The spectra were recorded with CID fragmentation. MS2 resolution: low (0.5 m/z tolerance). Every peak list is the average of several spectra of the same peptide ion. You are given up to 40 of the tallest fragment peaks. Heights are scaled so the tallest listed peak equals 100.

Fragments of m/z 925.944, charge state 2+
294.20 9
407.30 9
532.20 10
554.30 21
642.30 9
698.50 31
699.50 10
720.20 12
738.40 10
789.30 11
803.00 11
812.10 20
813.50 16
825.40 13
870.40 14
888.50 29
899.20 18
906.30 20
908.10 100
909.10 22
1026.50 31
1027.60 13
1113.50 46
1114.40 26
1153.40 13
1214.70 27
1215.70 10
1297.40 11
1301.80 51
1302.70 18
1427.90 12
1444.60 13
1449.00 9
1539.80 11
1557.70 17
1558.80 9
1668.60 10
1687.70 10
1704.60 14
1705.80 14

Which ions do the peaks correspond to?
y2 (294.20), y3 (407.30), y4 (554.30), y6 (698.50), y7 (813.50), y9 (1026.50), y10 (1113.50), y11 (1214.70), y12 (1301.80), y15^2 (812.10), b7 (738.40), b8 (825.40), b11 (1153.40), b13 (1297.40), b14 (1444.60), b15 (1557.70), b16 (1704.60), y12-18^2 (642.30), y15-18^2 (803.00), b5-18 (532.20), b7-18 (720.20), b9-18 (906.30), b15-18 (1539.80), b16-17 (1687.70), y6 isotope (699.50), y9 isotope (1027.60), y10 isotope (1114.40), y11 isotope (1215.70), y12 isotope (1302.70), b15 isotope (1558.80)

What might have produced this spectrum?
DLSSFSTSVNDGSFLFK
Assignment confidence: very strong
Close rivals: none

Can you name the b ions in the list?
b7, b8, b11, b13, b14, b15 and b16.

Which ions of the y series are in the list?
y2, y3, y4, y6, y7, y9, y10, y11, y12 and y15.

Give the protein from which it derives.
NuA4 acetyltransferase complex subunit Tra2 (tra2, Q10064), residues 483 to 499.

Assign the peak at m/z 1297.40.
m/z 1297.40, ion b13, the first 13 residues (DLSSFSTSVNDGS), charge 1+.